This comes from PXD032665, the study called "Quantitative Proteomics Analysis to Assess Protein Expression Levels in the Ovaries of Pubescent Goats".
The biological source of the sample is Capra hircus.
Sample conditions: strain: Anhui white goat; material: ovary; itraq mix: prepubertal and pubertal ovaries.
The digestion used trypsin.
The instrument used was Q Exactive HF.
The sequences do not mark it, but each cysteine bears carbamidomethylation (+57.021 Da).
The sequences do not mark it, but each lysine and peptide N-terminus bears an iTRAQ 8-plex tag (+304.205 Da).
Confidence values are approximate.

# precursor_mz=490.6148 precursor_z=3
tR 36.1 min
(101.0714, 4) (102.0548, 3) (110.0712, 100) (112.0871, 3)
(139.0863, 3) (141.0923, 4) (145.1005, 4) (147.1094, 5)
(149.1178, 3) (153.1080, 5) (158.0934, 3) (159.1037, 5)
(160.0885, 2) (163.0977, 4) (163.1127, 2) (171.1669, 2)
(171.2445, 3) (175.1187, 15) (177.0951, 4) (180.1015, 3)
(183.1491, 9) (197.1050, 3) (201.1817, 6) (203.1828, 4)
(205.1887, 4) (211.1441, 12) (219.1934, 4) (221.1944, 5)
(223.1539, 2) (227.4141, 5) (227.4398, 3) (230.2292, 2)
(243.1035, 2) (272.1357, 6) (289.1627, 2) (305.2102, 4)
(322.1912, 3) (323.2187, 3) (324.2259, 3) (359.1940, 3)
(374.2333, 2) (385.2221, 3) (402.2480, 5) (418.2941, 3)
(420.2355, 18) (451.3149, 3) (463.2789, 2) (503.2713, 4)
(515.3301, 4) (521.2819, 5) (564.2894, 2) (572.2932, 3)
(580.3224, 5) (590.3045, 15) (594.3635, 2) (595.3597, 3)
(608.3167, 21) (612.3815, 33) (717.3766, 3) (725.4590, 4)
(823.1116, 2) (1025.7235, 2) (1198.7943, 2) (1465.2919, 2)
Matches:
1. DTSHIPLLNR | 99%
Mods: only the fixed ones | Chemical formula: C57[13C]7H108N19[15N]O19 | Precursor mass error: -5.4 ppm | Matched intensity: 67% | Backbone bonds with an ion: 9 of 9 | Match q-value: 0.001 | Observed mass: 1468.823 Da
Fragment matches: 110.0712 (imm(H)) | 112.0871 (imm(R-NH3)) | 158.0934 (y1-NH3) | 175.1187 (y1) | 183.1491 (internal-IP-CO) | 211.1441 (internal-IP) | 272.1357 (y2-NH3) | 289.1627 (y2) | 305.2102 (cleaved tag) | 324.2259 (internal-IPL) | 385.2221 (y3-NH3) | 402.2480 (y3) | 420.2355 (b1) | 503.2713 (b2-H2O) | 515.3301 (y4) | 521.2819 (b2) | 580.3224 (a3) | 590.3045 (b3-H2O) | 595.3597 (y5-NH3) | 608.3167 (b3) | 612.3815 (y5) | 725.4590 (y6)